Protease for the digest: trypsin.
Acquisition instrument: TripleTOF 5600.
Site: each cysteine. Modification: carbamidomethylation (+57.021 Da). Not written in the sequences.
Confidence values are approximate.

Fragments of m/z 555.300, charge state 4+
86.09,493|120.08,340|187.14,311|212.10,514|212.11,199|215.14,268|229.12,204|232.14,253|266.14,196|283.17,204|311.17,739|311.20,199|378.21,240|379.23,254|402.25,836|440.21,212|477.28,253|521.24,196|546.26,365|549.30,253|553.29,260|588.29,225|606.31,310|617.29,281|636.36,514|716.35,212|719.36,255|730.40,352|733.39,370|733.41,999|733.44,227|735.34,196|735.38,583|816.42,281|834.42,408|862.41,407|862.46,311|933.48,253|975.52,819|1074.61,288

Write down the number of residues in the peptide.
Residue count: 20.

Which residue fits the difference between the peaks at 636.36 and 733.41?
Subtraction gives 97.05, which matches the residue mass of proline (P) (97.05).

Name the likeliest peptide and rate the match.
TLYVEEVVPNVIEPSFGLGR (99%)

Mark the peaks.
86.09 imm. L/I | 120.08 imm. F | 215.14 b2 | 229.12 internal VE | 232.14 y2 | 311.17 internal VPN | 378.21 b3 | 402.25 y4 | 477.28 b4 | 606.31 b5 | 636.36 y6 | 733.41 y7 | 816.42 b7-H2O | 834.42 b7 | 862.46 y16-H2O(2+) | 933.48 b8 | 975.52 y9 | 1074.61 y10

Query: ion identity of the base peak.
That's y7 at m/z 733.41, in other words the last 7 residues (PSFGLGR), charge 1+.